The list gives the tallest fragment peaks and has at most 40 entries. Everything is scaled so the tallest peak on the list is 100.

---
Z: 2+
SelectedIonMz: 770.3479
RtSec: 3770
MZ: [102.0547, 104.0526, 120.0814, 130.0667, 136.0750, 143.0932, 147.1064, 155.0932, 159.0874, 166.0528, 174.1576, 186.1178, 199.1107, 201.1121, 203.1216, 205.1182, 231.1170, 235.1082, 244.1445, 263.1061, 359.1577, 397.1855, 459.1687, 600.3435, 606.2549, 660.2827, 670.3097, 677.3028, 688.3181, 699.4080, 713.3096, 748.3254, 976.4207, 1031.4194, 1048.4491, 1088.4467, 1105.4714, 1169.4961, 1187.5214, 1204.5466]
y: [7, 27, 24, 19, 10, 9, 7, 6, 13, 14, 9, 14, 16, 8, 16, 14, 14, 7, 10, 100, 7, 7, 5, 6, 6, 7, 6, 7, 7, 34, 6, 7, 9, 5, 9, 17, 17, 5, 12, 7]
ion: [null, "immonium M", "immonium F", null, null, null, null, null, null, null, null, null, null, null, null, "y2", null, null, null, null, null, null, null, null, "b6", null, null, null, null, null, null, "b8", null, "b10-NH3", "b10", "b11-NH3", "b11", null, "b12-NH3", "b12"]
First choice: AANDSFAANWGVMVS (very likely)
Calculated mass: 1538.6824 Da; Stretches of unproven order: A1-F6, N9-W10, V14-S15

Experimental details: Digestion protease: trypsin.